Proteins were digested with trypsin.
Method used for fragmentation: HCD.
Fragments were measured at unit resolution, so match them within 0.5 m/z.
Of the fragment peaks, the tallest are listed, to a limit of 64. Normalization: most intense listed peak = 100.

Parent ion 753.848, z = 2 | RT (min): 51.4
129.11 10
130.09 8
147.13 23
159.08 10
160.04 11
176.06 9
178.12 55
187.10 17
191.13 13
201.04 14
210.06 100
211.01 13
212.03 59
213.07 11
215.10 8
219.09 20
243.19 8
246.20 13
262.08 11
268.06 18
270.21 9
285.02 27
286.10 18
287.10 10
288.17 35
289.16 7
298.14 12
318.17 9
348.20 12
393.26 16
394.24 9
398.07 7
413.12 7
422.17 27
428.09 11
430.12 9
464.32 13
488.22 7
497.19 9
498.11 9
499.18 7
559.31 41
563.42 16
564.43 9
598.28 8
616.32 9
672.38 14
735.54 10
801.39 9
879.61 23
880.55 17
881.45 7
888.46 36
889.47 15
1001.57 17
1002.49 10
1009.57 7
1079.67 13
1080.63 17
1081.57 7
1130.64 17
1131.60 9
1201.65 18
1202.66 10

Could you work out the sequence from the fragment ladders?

The 2+ precursor at m/z 753.848 corresponds to a neutral mass of 1505.681 Da.

y ladder, starting at 19.018 for water plus a proton, read from the C-terminus:
y1 147.13: +128.11 = K/Q
y2 262.08: +114.95 = D
y3 422.17: +160.09 = C(+57.02)
y4 559.31: +137.14 = H
y5 672.38: +113.07 = L/I
y6 801.39: +129.01 = E
y7 888.46: +87.07 = S
y8 1001.57: +113.11 = L/I
y9 1130.64: +129.07 = E
y10 1201.65: +71.01 = A
From the end of the y ladder to the whole peptide (MH+): 305.04 = a gap that this step does not resolve

From these steps alone: {305.04}AELSELHC[Carbamidomethyl]D(K/Q). Each L may be isoleucine.

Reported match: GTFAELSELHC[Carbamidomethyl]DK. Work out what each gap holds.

The gap of 305.04 is GTF, calculated 305.138.
Total: 1505.682 Da calculated, 1505.681 Da from the precursor.

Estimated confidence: very high
Peak identities: y1-H2O 129.11; y1 147.13; b2 159.08; y2 262.08; b3-H2O 288.17; y3 422.17; b5-H2O 488.22; y4 559.31; y5 672.38; y6 801.39; y7 888.46; y7 isotope 889.47; y8 1001.57; y8 isotope 1002.49; y9 1130.64; y9 isotope 1131.60; y10 1201.65; y10 isotope 1202.66